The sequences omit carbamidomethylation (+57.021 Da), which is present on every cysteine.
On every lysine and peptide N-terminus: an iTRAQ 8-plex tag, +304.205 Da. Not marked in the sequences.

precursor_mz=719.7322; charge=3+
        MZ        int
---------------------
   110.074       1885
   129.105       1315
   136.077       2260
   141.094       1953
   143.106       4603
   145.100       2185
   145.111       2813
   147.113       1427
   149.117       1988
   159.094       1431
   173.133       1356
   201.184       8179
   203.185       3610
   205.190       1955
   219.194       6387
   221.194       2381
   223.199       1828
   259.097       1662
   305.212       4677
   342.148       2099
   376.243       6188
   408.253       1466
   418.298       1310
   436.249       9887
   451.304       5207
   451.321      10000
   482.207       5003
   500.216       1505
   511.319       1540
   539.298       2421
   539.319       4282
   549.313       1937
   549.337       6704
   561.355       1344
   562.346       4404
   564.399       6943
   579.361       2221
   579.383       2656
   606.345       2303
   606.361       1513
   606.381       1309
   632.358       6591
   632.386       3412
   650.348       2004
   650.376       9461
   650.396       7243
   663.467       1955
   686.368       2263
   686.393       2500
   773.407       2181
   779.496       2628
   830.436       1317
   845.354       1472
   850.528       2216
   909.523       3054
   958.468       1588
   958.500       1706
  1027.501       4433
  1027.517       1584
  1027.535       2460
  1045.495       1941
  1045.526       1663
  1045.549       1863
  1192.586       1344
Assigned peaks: 451.321 y1 +K, 564.399 y2 +L, 663.467 y3 +V, 909.523 y5 +MD, 436.249 b1 +M, 549.337 b2 +L, 650.376 b3 +T, 632.386 b3-H2O, 408.253 a1, 342.148 int PPM[+15.9949], 500.216 int PPM[+15.9949]GT, 305.212 intact tag
Candidate: MLTPPM[+15.9949]GTVMDVLK [medium, 70%]; MLTPPMGTVM[+15.9949]DVLK [very low, 25%]
Localization is not certain.
Protein: Transforming growth factor-beta-induced protein ig-h3 (TGFBI, A0ABI7XWC1); Species: Felis catus; Observed mass: 2156.175 Da
Probable second peptide in the scan: AYFSGQSFIASIQK, 3+, precursor 719.07. Ions: 773.407 b4, 850.528 y5, 1045.526 b7, 1192.586 b8

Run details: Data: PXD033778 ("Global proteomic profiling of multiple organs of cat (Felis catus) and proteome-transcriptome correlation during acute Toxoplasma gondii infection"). The sample was obtained from Felis catus. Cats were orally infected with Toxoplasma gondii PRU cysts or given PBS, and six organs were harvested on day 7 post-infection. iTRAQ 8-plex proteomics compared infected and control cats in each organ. Experimental condition: time: 7 days post-infection. Proteolytic enzyme: trypsin. Spectra were acquired on TripleTOF 5600.